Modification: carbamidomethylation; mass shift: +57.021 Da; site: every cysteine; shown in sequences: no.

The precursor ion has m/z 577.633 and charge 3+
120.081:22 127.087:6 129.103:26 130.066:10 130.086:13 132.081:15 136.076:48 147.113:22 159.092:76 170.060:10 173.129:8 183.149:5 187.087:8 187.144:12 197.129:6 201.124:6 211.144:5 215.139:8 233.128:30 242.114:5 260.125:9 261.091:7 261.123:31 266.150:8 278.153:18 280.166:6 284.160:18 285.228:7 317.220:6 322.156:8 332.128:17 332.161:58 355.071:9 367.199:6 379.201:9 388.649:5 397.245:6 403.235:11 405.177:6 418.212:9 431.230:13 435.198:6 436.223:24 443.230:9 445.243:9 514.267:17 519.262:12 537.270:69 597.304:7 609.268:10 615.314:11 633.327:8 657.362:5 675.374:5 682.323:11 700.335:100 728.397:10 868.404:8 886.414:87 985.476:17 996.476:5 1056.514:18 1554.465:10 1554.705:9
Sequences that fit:
* ITSLPYAVWYTGTMK (very strong, 99%)
Molecular formula: C82H123N17O22S | Calculated monoisotopic mass: 1729.8749 Da | Bonds covered: 10 of 14 | Protein match: ABC transporter, solute-binding protein (FUT82_03110, A0A0B7GVX3) | Residues: 266-280 | Observed mass: 1729.877 Da
Ions assigned:
700.335	y6
886.414	y7
159.092	W immonium
537.270	y5
332.161	internal-PYA
136.076	Y immonium
261.123	internal-PY
233.128	internal-PY-CO
129.103	y1-H2O
436.223	y4
147.113	y1
278.153	y2
284.160	b3-H2O
1056.514	y9
985.476	y8
431.230	internal-PYAV
130.086	y1-NH3
519.262	y5-H2O
187.144	a2
682.323	y6-H2O
728.397	b7-H2O
260.125	internal-TGT
445.243	internal-LPYA
379.201	y3
418.212	y4-H2O
215.139	b2
868.404	y7-H2O
173.129	internal-SL-CO
397.245	b4-H2O
197.129	b2-H2O
201.124	internal-SL
435.198	y7-NH3(2+)
211.144	internal-LP
183.149	internal-LP-CO
242.114	internal-TGT-H2O
657.362	b6-H2O
675.374	b6

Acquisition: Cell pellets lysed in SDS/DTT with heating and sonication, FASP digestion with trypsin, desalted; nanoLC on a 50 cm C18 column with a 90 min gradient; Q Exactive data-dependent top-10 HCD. Sample details: organism: Treponema phagedenis; material: cell pellet. The proteins underwent trypsin digestion. Data were collected on Q Exactive.